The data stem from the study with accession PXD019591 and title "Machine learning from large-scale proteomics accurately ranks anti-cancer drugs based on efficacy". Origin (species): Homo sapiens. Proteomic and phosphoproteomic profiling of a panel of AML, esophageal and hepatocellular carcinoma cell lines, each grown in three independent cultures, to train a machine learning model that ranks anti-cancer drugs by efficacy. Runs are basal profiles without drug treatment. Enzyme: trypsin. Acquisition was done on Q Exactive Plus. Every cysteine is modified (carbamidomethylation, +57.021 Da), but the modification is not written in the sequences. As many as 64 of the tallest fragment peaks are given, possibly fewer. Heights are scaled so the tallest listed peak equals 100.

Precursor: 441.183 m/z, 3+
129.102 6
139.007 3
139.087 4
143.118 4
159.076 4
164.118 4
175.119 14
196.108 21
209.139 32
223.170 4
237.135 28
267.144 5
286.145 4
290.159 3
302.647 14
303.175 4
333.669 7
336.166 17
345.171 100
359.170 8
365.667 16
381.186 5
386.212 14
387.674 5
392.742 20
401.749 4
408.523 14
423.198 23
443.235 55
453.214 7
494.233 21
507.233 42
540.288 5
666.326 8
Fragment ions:
175.119 → y1
209.139 → a2
237.135 → b2
290.159 → b3-H2O
302.647 → y5²⁺
303.175 → y2
359.170 → b8-H3PO4²⁺
365.667 → y7-H3PO4²⁺
386.212 → y3-CH4SO
387.674 → b9-H3PO4²⁺
408.523 → precursor-H3PO4³⁺
423.198 → b4
443.235 → y4-CH4SO
494.233 → b5
507.233 → y4
540.288 → y5-CH4SO
Suggested sequence: HVADAGS[+79.9663]PGM[+15.9949]QR
Confidence in the match: firm
Chemical formula: C49H81N18O21PS
Backbone bonds with an ion: 7 of 11
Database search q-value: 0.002
Observed mass: 1320.527 Da
Specificity: one end was not made by the enzyme